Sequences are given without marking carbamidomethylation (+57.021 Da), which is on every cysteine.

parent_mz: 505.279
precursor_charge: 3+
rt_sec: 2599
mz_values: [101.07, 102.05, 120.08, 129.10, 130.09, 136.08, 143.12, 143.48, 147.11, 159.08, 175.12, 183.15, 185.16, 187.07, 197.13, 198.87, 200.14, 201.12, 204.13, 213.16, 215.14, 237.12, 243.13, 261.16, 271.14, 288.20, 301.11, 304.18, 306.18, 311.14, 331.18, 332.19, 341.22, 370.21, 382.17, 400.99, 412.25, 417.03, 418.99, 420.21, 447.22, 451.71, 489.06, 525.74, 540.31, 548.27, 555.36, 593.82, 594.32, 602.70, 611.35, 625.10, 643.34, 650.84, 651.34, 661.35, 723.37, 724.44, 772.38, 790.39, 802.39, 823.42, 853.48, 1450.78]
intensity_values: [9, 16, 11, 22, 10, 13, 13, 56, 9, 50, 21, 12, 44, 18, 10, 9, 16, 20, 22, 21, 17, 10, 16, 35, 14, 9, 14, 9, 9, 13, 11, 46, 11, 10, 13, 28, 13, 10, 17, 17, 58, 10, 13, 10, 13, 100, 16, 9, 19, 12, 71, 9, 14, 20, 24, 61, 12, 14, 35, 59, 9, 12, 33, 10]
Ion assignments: no ion series assigned
First choice: no confident match
Measured neutral mass: 1512.815 Da

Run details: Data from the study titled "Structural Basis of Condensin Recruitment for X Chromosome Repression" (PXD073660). The sample comes from Caenorhabditis elegans. Conditions of this sample: treatment: BS3 cross-linking; dose: 0.5 mM BS3; extract: in-gel trypsin digest of cross-linked bands. For digestion, trypsin was used. The data come from Orbitrap Ascend.